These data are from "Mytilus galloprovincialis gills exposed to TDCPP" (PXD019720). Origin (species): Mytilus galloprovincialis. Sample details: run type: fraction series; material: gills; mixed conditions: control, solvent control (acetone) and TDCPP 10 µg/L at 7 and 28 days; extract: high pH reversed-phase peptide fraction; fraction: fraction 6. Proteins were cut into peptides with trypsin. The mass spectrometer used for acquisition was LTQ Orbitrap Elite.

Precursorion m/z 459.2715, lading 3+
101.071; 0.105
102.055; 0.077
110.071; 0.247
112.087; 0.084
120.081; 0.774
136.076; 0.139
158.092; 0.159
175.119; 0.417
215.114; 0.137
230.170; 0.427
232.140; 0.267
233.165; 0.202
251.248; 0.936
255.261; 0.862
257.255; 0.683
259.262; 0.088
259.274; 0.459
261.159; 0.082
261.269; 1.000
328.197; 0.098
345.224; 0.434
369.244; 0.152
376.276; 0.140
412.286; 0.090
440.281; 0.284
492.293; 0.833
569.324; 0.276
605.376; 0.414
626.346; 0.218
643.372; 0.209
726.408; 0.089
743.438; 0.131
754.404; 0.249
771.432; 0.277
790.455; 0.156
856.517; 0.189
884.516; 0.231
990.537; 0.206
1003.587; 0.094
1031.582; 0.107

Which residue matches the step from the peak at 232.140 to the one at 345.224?
The gap equals 113.084 and corresponds to leucine or isoleucine (L/I), which has a residue mass of 113.084.

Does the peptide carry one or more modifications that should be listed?
Yes. Modification entry: a TMT 6/10/11-plex tag on the N-terminus.

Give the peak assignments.
mz,ion
175.119,y1 +R
232.140,y2 +G
345.224,y3 +I
492.293,y4 +F
605.376,y5 +L
790.455,y7 +GQ
990.537,y9 +AE
643.372,b4
771.432,b5 +Q
884.516,b6 +L
1031.582,b7 +F
158.092,y1-NH3
215.114,y2-NH3
328.197,y3-NH3
440.281,b2-NH3
569.324,b3-NH3
626.346,b4-NH3
754.404,b5-NH3
743.438,a5
856.517,a6
1003.587,a7
233.165,int. LF-CO
261.159,int. LF
101.071,Q immonium
102.055,E immonium
112.087,R-NH3 immonium
120.081,F immonium
230.170,intact tag

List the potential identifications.
[TMT6plex]-RAEGQLFIGR
Conf.: 99%
Alternatives: none

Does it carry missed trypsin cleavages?
Yes: after R1 (1 in all).

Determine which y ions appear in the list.
y1, y2, y3, y4, y5, y7 and y9.

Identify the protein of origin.
Splicing factor, arginine/serine-rich 7 (MGAL_10B021270, A0A8B6FVC3), residues 4 to 13.

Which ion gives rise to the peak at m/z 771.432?
The peak at m/z 771.432 is the ion b5, which here means the first 5 residues (RAEGQ), charge 1+.